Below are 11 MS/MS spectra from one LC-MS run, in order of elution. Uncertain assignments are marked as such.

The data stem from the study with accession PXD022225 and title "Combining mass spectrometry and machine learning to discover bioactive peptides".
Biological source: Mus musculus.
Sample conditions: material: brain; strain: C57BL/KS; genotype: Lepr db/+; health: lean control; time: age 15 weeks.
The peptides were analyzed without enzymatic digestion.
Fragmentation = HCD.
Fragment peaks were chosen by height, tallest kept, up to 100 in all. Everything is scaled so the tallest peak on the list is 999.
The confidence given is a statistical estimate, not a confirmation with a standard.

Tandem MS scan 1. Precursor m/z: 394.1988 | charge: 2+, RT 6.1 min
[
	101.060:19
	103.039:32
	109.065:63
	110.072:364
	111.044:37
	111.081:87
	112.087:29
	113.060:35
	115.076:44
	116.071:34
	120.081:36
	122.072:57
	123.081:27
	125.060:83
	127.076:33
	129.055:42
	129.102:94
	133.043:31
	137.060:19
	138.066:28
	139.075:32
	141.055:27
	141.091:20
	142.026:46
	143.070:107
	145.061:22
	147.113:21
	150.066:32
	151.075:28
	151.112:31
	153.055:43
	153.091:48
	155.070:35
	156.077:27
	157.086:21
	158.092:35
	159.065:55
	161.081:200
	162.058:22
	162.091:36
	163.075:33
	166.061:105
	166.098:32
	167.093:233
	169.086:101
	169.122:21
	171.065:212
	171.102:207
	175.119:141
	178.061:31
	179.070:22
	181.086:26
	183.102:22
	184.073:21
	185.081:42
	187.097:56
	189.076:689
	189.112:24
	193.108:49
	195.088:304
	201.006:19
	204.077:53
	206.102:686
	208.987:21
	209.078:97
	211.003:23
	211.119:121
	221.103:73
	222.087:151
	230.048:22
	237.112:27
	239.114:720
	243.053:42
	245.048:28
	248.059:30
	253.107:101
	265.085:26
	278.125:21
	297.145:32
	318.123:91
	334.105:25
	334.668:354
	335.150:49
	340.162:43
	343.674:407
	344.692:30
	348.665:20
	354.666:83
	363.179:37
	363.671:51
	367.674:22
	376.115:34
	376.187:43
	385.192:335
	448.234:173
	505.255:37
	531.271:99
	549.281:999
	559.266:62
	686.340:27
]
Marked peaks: no ion series assigned
Proposed peptides: unidentified

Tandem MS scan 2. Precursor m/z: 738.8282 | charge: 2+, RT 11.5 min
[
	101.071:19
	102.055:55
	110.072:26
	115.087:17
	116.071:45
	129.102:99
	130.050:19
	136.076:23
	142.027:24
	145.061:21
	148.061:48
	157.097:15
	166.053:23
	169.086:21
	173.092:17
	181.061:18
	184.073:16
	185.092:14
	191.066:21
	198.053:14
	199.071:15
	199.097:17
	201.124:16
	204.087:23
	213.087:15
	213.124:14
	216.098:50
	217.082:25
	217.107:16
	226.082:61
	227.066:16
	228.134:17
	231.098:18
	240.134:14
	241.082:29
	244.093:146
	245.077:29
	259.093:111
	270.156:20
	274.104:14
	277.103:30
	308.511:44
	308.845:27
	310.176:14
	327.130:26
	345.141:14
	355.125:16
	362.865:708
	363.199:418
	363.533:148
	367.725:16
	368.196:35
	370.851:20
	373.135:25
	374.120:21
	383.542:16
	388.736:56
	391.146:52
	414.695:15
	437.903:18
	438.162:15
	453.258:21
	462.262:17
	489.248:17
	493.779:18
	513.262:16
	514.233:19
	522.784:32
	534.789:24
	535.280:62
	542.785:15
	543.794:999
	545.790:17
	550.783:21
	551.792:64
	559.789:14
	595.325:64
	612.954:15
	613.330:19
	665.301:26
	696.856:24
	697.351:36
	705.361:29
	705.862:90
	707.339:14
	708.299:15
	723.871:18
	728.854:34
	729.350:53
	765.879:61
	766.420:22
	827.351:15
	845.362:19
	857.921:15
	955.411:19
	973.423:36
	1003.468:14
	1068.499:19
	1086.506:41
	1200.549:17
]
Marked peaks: 148.061 -> y1, 277.103 -> y2, 391.146 -> y3, 1003.468 -> y8, 244.093 -> b2, 345.141 -> b3, 845.362 -> b7, 973.423 -> b8, 1086.506 -> b9, 1200.549 -> b10, 665.301 -> b11++, 130.050 -> y1-H2O, 259.093 -> y2-H2O, 373.135 -> y3-H2O, 374.120 -> y3-NH3, 226.082 -> b2-H2O, 227.066 -> b2-NH3, 327.130 -> b3-H2O, 827.351 -> b7-H2O, 955.411 -> b8-H2O, 1068.499 -> b9-H2O, 102.055 -> a1, 216.098 -> a2, 101.071 -> immonium Q
Proposed peptides:
1. ENTEKNEQINEE	0.99

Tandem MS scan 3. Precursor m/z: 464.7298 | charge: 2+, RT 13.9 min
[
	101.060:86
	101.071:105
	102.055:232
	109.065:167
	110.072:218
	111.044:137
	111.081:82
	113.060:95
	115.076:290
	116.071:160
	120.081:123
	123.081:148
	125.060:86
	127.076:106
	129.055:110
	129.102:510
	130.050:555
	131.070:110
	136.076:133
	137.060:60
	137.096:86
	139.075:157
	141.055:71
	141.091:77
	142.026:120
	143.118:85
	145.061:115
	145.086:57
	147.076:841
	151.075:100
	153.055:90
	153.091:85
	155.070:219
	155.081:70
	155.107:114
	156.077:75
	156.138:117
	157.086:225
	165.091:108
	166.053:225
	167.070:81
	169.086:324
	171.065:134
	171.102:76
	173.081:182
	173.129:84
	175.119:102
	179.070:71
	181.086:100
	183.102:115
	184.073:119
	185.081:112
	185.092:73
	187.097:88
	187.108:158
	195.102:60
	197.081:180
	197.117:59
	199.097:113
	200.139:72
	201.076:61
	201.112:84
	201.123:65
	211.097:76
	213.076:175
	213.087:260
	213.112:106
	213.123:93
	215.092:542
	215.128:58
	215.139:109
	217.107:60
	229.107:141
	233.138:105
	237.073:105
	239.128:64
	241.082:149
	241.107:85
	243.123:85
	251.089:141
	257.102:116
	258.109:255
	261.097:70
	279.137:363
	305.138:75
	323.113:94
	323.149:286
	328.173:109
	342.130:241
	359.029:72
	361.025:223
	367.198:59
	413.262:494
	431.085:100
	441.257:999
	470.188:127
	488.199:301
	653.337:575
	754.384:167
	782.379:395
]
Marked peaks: 147.076 -> y1, 488.199 -> y4, 328.173 -> b3, 441.257 -> b4, 653.337 -> b6, 782.379 -> b7, 130.050 -> y1-NH3, 258.109 -> y2-H2O, 470.188 -> y4-H2O, 413.262 -> a4, 754.384 -> a7, 342.130 -> internal-PDE, 101.071 -> immonium Q, 102.055 -> immonium E
Proposed peptides:
1. RNGIPDEQ	0.60

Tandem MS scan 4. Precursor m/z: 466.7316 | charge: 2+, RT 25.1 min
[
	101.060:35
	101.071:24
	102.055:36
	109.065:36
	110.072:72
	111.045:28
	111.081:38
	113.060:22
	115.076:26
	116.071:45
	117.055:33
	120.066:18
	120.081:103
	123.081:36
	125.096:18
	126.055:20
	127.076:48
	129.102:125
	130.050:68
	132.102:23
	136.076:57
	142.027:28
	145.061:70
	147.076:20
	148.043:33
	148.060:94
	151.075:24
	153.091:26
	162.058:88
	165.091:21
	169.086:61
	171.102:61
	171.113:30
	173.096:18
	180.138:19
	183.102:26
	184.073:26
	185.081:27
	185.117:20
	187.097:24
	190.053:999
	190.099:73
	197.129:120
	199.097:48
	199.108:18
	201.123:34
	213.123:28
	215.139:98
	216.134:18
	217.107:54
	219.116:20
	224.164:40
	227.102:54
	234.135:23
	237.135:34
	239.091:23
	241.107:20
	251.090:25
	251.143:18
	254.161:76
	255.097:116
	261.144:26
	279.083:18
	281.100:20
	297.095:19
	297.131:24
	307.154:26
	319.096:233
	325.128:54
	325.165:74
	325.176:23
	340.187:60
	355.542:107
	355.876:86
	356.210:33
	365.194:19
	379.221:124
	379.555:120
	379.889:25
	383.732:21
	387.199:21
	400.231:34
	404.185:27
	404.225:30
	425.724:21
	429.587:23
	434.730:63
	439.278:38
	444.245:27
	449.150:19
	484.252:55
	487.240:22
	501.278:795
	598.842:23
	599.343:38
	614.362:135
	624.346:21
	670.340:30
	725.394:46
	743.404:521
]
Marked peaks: 400.231 -> y4, 501.278 -> y5, 251.143 -> y5++, 614.362 -> y6, 743.404 -> y7, 190.053 -> b1, 319.096 -> b2, 484.252 -> y5-NH3, 725.394 -> y7-H2O, 255.097 -> b2-CH4SO, 162.058 -> a1, 404.185 -> a3, 434.730 -> prec-CH4SO++, 171.113 -> internal-TP-CO, 197.129 -> internal-IT-H2O, 199.108 -> internal-TP, 215.139 -> internal-IT, 102.055 -> immonium E
Proposed peptides:
1. [Acetyl]-M[Oxidation]EITPARG	0.65

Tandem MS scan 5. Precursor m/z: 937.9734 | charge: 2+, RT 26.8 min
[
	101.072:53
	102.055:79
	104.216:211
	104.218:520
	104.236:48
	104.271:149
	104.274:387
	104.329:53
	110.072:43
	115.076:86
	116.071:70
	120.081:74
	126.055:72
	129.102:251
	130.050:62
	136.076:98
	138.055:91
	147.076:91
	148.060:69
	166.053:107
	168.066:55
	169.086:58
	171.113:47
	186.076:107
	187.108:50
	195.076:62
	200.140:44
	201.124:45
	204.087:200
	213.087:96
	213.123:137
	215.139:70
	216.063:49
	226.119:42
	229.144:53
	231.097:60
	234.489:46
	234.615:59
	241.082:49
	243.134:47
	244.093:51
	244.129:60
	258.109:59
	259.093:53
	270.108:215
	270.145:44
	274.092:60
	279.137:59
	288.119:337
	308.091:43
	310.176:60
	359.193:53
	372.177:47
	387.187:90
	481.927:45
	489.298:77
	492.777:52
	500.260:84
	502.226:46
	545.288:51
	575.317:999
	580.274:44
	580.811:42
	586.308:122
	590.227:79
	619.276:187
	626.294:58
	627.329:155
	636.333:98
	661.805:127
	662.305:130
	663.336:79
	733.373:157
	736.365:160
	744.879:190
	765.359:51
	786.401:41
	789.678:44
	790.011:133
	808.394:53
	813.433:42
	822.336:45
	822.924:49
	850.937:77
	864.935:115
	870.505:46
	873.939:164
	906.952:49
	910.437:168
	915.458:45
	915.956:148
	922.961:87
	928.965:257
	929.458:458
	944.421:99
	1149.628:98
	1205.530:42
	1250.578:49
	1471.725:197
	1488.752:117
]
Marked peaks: no ion series assigned
Proposed peptides: unknown

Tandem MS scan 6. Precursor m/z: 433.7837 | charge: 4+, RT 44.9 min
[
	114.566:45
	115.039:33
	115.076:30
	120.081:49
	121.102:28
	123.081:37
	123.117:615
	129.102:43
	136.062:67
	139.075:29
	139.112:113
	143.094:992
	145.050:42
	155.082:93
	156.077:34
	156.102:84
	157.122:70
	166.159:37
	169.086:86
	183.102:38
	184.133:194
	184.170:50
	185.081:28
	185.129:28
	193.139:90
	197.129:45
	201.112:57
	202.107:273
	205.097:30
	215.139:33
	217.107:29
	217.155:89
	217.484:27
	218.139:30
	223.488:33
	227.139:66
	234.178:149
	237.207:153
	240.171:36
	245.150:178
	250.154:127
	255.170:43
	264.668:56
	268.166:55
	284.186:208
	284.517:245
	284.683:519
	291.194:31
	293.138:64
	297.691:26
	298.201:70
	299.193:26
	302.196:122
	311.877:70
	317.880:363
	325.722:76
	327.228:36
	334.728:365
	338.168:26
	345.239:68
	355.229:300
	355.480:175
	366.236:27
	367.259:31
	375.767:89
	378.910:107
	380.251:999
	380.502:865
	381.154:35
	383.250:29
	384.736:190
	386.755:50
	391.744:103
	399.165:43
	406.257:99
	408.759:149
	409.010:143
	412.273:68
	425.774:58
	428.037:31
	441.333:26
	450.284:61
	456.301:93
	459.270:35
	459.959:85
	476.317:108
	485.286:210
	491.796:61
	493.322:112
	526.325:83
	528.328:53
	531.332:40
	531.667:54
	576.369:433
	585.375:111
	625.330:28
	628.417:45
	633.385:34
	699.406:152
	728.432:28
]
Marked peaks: no ion series assigned
Proposed peptides: unassigned

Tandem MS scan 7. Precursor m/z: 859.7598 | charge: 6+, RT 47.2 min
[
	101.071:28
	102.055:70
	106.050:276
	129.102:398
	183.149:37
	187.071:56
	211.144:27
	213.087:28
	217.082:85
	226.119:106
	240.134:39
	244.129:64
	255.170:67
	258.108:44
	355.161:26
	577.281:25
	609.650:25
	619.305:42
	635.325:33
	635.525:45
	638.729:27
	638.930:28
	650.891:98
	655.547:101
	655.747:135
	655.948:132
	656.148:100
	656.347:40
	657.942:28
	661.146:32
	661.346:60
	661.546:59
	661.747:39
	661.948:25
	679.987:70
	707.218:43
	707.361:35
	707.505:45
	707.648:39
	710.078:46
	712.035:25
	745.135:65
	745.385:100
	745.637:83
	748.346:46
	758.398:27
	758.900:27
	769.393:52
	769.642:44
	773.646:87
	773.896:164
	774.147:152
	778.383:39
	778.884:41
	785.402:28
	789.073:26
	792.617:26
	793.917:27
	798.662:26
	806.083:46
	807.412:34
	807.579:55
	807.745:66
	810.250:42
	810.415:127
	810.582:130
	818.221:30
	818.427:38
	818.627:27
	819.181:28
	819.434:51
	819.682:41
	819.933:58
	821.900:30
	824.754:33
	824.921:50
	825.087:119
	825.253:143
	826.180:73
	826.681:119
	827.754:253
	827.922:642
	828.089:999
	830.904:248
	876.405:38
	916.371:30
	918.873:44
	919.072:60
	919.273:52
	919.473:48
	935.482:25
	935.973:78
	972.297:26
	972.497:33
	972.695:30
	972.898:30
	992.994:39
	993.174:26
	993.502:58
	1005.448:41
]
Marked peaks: no ion series assigned
Proposed peptides: none found

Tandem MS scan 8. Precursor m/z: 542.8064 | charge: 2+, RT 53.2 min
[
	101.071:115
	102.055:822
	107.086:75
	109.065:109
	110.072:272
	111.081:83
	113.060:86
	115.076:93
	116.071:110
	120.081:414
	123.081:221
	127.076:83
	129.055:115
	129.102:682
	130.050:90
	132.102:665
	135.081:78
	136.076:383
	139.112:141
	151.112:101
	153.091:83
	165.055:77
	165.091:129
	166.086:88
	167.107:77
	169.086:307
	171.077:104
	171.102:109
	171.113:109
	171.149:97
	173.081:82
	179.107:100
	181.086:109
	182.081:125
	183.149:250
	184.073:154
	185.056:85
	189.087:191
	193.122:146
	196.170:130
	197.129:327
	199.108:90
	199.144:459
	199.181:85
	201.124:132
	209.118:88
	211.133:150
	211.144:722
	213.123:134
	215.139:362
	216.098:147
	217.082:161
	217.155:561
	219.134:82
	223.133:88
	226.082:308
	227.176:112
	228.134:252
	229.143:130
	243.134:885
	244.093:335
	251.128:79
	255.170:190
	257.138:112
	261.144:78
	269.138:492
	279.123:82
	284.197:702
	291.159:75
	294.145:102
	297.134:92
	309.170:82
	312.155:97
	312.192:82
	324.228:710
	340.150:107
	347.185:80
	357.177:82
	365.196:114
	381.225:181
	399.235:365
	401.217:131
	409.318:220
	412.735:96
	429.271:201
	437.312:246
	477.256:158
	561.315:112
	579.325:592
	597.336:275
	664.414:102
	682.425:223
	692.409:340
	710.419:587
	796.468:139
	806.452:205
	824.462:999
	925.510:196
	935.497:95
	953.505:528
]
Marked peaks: no ion series assigned
Proposed peptides: no confident match

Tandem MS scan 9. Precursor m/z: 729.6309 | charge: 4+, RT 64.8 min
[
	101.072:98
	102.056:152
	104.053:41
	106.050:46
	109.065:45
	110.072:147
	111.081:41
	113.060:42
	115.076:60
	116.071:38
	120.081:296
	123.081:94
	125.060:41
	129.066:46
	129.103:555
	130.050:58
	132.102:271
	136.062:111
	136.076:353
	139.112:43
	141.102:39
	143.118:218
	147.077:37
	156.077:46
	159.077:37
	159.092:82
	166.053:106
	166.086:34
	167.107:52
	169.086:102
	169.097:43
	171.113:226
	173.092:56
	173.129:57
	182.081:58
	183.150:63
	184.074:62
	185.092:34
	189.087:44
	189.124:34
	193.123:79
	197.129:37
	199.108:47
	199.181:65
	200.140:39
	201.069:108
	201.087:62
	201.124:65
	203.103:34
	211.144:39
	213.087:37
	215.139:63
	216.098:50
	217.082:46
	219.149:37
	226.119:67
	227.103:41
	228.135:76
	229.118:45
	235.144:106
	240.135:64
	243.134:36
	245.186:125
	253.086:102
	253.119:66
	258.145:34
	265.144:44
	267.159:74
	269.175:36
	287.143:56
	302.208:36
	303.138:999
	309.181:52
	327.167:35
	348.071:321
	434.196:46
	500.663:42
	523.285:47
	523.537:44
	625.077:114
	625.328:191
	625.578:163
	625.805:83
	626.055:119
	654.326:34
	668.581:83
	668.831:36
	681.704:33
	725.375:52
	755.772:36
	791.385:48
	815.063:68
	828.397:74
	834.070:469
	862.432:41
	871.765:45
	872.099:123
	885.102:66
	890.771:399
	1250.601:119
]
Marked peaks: no ion series assigned
Proposed peptides: none found

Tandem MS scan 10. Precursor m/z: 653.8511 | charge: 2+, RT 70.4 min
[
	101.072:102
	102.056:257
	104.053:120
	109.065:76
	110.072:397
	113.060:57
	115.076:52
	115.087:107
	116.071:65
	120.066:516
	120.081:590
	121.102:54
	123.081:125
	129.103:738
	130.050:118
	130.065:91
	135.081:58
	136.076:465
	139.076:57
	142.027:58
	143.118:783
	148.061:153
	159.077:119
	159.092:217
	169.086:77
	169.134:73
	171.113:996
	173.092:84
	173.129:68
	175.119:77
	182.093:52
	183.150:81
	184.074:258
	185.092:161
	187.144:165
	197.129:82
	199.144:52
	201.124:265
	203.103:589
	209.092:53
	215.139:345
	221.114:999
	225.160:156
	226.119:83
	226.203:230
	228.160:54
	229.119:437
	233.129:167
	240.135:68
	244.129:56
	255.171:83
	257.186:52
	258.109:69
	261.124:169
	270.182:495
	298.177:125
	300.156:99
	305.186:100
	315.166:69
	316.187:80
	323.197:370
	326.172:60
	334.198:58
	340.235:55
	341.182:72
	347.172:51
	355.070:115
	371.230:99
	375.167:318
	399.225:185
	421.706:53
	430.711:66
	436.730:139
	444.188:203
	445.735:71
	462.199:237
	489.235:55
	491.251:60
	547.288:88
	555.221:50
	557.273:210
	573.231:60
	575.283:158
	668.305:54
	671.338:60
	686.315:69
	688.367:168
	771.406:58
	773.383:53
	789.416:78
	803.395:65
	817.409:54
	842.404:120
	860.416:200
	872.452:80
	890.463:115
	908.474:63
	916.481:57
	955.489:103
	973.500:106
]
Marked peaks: 120.066 -> y1, 221.114 -> y2, 334.198 -> y3, 908.474 -> y8, 171.113 -> b2, 270.182 -> b3, 399.225 -> b4, 773.383 -> b7, 860.416 -> b8, 973.500 -> b9, 102.056 -> y1-H2O, 203.103 -> y2-H2O, 316.187 -> y3-H2O, 890.463 -> y8-H2O, 842.404 -> b8-H2O, 955.489 -> b9-H2O, 143.118 -> a2, 371.230 -> a4, 315.166 -> internal-NSI, 326.172 -> internal-VEP, 375.167 -> internal-PYN, 462.199 -> internal-PYNS, 489.235 -> internal-VEPY, 575.283 -> internal-PYNSI, 688.367 -> internal-PYNSIL, 136.076 -> immonium Y
Proposed peptides:
1. AVVEPYNSILTT	0.99

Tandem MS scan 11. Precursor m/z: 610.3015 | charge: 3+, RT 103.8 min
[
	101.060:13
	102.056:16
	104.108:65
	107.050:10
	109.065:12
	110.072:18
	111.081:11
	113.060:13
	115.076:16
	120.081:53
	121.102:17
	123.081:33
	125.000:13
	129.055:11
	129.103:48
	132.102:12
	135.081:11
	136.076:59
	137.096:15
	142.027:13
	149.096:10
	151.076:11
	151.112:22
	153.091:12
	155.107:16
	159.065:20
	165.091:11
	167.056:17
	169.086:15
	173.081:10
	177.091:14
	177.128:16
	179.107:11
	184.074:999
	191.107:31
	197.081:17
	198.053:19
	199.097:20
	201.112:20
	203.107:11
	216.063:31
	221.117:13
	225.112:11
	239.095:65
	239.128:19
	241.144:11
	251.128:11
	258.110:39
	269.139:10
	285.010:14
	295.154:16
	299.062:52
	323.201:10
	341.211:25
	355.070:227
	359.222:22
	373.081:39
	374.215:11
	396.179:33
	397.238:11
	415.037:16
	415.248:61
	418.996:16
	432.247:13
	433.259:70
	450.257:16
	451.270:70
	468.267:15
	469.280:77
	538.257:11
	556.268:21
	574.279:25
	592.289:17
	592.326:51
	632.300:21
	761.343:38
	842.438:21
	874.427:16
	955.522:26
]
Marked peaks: no ion series assigned
Proposed peptides: unknown